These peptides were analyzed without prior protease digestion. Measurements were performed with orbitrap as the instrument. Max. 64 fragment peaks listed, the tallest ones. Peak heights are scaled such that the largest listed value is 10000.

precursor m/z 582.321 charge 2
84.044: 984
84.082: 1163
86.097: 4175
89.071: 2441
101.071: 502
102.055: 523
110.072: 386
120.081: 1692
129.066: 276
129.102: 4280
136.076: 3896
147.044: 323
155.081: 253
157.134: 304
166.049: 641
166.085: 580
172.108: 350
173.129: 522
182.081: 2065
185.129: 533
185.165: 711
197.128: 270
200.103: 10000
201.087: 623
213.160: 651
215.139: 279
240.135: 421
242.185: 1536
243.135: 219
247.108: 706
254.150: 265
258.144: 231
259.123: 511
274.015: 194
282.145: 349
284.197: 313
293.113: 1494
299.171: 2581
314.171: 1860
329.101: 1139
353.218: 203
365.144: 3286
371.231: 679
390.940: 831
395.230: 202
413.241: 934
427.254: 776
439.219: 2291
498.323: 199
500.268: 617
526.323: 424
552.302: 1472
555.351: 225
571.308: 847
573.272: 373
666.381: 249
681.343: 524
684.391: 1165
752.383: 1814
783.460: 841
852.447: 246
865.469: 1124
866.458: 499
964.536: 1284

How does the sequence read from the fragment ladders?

The precursor m/z of 582.321 at charge 2+ translates to a neutral mass of 1162.627 Da.

y ladder, starting at 19.018 for water plus a proton, read from the C-terminus:
y1 182.081: +163.063 = Y
y3 439.219: +257.138 = possibly E + K, or R + T (order not shown)
y4 552.302: +113.083 = L/I
y5 681.343: +129.041 = E
y6 752.383: +71.040 = A
y7 865.469: +113.086 = L/I
y8 964.536: +99.067 = V
Intact peptide (MH+) less the final y ion: 199.10 = possibly A + Q (order not shown)

Start at 1.007 (a proton) and follow the b series from the N-terminus:
b2 200.103: +199.096 = possibly A + Q (order not shown)
b3 299.171: +99.068 = V

What the steps support is [199.096 Da]VLAEL[257.138 Da]Y; they leave the rest open. Each L may be isoleucine.

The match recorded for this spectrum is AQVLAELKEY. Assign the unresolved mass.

Gap 199.096 -> AQ (199.096)
Gap 257.138 -> KE (257.138)
Calculated mass 1162.623 Da; observed 1162.627 Da.

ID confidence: very high, 99%
Peak identities: {"imm. E-H2O": 84.044, "imm. K-NH3": 84.082, "imm. L/I": 86.097, "imm. Q": 101.071, "imm. E": 102.055, "imm. Y": 136.076, "int. LA-CO": 157.134, "a2+": 172.108, "y1+": 182.081, "int. LA": 185.129, "int. VL-CO": 185.165, "b2+": 200.103, "int. AE": 201.087, "int. VL": 213.160, "int. EL-CO": 215.139, "int. KE-H2O": 240.135, "int. LK": 242.185, "int. EL": 243.135, "int. KE": 258.144, "b3-NH3+": 282.145, "int. VLA": 284.197, "y2-H2O+": 293.113, "b3+": 299.171, "int. LAE": 314.171, "int. ELK-H2O": 353.218, "int. ELK": 371.231, "b4-NH3+": 395.230, "int. VLAE": 413.241, "int. LAEL": 427.254, "y3+": 439.219, "int. ELKE": 500.268, "y4+": 552.302, "y5+": 681.343, "y6+": 752.383, "y7+": 865.469, "y8+": 964.536}